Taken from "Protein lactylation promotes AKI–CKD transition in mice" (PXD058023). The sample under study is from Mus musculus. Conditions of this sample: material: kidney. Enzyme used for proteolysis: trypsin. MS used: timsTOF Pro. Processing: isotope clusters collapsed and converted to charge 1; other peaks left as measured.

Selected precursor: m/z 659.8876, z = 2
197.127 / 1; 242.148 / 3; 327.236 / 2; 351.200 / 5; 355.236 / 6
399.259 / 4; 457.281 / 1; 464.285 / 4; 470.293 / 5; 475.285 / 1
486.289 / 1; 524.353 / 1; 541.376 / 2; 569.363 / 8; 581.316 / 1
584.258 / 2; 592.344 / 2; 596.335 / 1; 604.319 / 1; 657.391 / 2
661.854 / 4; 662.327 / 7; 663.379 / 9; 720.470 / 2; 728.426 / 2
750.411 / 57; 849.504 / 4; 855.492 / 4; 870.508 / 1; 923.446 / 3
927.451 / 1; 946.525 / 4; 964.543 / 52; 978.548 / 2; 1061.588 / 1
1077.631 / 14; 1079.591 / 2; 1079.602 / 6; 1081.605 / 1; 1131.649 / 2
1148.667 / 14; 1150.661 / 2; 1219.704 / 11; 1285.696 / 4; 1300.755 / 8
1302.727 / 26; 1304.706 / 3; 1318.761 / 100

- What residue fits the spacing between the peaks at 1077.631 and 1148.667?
  The step is 71.036; alanine (A) has residue mass 71.037 and matches it.

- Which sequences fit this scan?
  VAAIK(+86.04)SAQLGFK (prob. 90%)

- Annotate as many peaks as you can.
  m/z 351.200: y3
m/z 464.285: y4
m/z 592.344: y5
m/z 663.379: y6
m/z 750.411: y7
m/z 964.543: y8
m/z 1077.631: y9
m/z 1148.667: y10
m/z 1219.704: y11
m/z 242.148: b3
m/z 355.236: b4
m/z 569.363: b5
m/z 855.492: b8
m/z 946.525: y8-H2O
m/z 1131.649: y10-NH3
m/z 327.236: a4
m/z 1318.761: prec
m/z 399.259: int AIK(+86.04)
m/z 470.293: int AAIK(+86.04)
m/z 486.289: int AIK(+86.04)S

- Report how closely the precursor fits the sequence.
  Calculated m/z: 659.8901; error: -3.8 ppm.